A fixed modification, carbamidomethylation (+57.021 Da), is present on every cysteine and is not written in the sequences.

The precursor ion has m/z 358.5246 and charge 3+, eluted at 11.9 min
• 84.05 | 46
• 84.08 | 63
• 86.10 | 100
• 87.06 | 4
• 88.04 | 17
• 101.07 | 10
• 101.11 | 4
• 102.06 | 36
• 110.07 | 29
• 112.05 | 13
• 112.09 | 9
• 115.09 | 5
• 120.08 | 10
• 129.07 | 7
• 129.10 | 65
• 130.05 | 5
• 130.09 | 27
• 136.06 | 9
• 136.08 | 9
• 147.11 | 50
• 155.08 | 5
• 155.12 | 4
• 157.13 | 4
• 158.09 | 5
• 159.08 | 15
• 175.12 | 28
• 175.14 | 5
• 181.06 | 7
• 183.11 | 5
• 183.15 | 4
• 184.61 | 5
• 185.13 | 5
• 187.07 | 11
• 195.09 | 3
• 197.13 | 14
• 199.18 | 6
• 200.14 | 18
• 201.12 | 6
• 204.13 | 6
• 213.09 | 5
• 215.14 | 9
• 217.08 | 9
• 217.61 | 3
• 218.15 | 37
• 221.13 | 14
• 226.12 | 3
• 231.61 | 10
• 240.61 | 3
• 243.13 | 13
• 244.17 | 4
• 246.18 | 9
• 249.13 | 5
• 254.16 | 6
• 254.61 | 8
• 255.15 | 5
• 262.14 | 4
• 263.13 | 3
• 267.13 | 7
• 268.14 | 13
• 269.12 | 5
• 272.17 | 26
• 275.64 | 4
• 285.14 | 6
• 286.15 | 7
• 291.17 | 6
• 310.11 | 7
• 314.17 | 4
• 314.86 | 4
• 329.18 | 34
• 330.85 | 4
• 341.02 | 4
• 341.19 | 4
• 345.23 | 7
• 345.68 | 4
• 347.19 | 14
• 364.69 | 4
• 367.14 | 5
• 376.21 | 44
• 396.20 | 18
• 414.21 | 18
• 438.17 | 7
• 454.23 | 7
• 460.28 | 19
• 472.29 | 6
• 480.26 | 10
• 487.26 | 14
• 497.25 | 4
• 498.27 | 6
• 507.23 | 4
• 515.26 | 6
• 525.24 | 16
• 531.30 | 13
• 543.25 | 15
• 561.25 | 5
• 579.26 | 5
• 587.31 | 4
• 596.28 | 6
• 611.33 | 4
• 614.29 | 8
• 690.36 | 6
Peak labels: 147.11 y1+ +K | 218.15 y2+ +A | 347.19 y3+ +E | 460.28 y4+ +L | 286.15 b2+ +ER | 414.21 b3+ +Q | 543.25 b4+ +E | 614.29 b5+ +A | 129.10 y1-H2O+ | 130.09 y1-NH3+ | 200.14 y2-H2O+ | 201.12 y2-NH3+ | 329.18 y3-H2O+ | 268.14 b2-H2O+ | 269.12 b2-NH3+ | 396.20 b3-H2O+ | 525.24 b4-H2O+ | 263.13 b4-H2O++ | 596.28 b5-H2O+ | 102.06 a1+ | 515.26 a4+ | 314.17 internal EAL | 84.05 E-H2O immonium | 84.08 K-NH3 immonium | 86.10 L/I immonium | 101.07 Q immonium | 101.11 K immonium | 112.09 R-NH3 immonium
Best match: ERQEALEAK
Estimated confidence: confident, 99%
PTMs: none
Share of listed intensity explained: 53%
Backbone bonds with an ion: 7 of 8
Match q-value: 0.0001
Protein's organism: Homo sapiens
Observed mass: 1072.552 Da
Order not shown by the fragments: E1-R2

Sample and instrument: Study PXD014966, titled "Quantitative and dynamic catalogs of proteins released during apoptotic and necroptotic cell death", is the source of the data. This one is from Homo sapiens. Recorded for this sample: treatment: vehicle (DMSO); time: 7 h; method: label-free. Enzymatic digestion was performed using trypsin. Peptide fragmentation: HCD.